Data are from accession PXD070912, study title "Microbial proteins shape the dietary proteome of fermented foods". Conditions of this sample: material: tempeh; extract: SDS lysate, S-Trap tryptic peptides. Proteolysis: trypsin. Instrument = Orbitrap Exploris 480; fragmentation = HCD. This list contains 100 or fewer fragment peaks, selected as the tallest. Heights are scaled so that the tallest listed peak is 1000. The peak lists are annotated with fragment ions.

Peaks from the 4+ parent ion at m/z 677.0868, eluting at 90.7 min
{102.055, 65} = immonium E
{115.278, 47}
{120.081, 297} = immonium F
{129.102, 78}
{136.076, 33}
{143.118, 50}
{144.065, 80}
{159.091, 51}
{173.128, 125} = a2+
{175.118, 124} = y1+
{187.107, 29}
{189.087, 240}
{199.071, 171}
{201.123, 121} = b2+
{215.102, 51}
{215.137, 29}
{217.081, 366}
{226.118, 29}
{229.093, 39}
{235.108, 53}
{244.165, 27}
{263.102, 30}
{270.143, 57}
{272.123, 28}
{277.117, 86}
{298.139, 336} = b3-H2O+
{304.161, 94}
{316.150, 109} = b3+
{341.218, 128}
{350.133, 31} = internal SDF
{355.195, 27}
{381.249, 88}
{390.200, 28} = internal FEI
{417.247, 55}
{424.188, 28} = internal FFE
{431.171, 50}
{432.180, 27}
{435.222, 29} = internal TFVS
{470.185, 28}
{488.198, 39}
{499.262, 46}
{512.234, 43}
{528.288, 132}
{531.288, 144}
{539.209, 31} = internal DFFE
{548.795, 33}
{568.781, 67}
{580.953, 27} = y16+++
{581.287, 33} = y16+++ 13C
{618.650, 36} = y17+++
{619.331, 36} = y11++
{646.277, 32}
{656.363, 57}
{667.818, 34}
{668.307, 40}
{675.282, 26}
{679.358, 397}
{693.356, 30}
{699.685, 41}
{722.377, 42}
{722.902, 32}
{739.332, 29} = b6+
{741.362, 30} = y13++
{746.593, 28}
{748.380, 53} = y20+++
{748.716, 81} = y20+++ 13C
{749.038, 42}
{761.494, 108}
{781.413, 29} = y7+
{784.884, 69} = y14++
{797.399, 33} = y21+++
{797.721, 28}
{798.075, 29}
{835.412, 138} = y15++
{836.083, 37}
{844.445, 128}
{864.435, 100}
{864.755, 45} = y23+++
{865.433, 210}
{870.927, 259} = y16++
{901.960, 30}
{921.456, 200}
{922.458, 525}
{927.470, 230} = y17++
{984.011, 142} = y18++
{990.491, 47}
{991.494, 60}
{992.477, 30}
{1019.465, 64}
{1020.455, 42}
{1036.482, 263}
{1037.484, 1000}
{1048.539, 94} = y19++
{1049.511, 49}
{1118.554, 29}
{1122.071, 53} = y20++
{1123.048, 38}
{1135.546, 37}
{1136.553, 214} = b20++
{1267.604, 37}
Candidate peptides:
1) LSDFFEILATSEDRDGKTFVSTAR | very likely
Monoisotopic mass: 2704.3344 Da; Precursor mass error: -6.0 ppm; Observed mass: 2704.318 Da; Residues whose order the peaks leave open: E12-D13, R14-K17, T18-V20, S21-A23
Apparently also in the isolation window: DTVDGWFNIER (2+), giving b2+ 217.08, y2+ 304.16, y3+ 417.25, b5+ 488.20, y4+ 531.29, y6+ 864.44, y7+ 921.46, y8+ 1036.48, y9+ 1135.55